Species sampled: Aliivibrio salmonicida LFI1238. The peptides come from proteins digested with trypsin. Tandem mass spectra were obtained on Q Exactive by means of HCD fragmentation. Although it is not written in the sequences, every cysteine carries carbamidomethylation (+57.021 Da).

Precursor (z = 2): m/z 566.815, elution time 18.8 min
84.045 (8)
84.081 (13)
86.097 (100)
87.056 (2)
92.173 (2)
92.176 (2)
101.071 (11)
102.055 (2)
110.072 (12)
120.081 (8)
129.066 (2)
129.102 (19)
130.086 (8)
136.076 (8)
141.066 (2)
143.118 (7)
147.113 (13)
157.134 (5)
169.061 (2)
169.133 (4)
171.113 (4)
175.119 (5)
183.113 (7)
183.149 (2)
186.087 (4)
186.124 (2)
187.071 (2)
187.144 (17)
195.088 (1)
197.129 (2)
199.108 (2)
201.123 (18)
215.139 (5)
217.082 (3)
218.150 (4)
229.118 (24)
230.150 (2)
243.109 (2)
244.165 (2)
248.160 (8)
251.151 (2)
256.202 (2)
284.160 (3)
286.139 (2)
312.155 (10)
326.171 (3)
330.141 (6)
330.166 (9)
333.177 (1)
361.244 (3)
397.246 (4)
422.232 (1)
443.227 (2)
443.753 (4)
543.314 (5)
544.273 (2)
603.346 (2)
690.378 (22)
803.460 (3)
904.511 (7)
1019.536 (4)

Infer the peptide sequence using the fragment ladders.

With a charge of 2+, the precursor at m/z 566.815 amounts to 1131.615 Da as a neutral molecule.

With water plus a proton (19.018) as the starting point, the y ladder from the C-terminus reads:
y1 147.113: +128.095 = K
y2 248.160: +101.047 = T
y3 361.244: +113.084 = L/I
y5 603.346: +242.102 = a gap, perhaps N + Q
y6 690.378: +87.032 = S
y7 803.460: +113.082 = L/I
y8 904.511: +101.051 = T
y9 1019.536: +115.025 = D
From the last y ion to the whole peptide (MH+): 113.09 = L/I

b ions: N-terminus first, starting mass one proton (1.007):
b2 229.118: +228.111 = a gap, perhaps D + L/I, or E + V, or M + P
b3 330.166: +101.048 = T

Sequence with mass gaps: LDTLS[gap 242.102]LTK. Read L as L or I.

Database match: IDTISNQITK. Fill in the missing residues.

NQ accounts for the 242.102 gap (calc. 242.102).
The peptide's calculated mass is 1131.614 Da.

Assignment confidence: 99%
Annotated peaks:
ion	m/z
imm. Q-NH3	84.045
imm. K-NH3	84.081
imm. L/I	86.097
imm. N	87.056
imm. Q	101.071
y1-H2O	129.102
y1-NH3	130.086
y1	147.113
int TI-CO	187.144
int TI-H2O	197.129
a2	201.123
int TI	215.139
int DT	217.082
b2	229.118
y2-H2O	230.150
int NQ	243.109
y2	248.160
b3-H2O	312.155
int SNQ	330.141
b3	330.166
y3	361.244
int ISNQ	443.227
y8-H2O²⁺	443.753
y5	603.346
y6	690.378
y7	803.460
y8	904.511
y9	1019.536